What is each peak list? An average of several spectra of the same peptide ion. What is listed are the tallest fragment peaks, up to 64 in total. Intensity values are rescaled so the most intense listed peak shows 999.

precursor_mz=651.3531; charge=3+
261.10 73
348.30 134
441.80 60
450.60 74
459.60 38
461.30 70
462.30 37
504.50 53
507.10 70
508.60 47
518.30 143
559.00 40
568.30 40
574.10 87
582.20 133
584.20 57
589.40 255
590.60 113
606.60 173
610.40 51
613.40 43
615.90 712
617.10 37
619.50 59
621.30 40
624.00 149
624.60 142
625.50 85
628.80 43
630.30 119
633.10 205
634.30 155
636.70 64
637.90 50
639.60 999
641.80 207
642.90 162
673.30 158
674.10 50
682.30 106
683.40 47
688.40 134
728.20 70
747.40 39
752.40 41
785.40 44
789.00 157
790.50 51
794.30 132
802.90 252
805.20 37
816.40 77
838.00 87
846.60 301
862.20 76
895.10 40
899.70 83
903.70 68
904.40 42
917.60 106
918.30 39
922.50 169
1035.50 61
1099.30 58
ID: VIIHTENDLQTVQISNK [confident]
Modified residues: none; Monoisotopic mass: 1951.0375 Da; Source protein: Kinetochore protein spc24 (spc24, Q9UST6); Protein positions: 161-177; Residues whose order the peaks leave open: V1-E6, N7-D8
Fragment ions:
846.60  b15++
589.40  y5
802.90  b14++
633.10  b11++
922.50  b8
624.00  b11-H2O++
518.30  b9++
348.30  y3
688.40  y6
582.20  b10++
630.30  y11++
590.60  y5 isotope
682.30  b12++
917.60  y8
461.30  y4
903.70  b16++
1035.50  b9
790.50  b7-NH3

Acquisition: Sample source (organism): Schizosaccharomyces pombe. Fragmentation used: CID. Expect fragment mass errors of up to 0.5 m/z.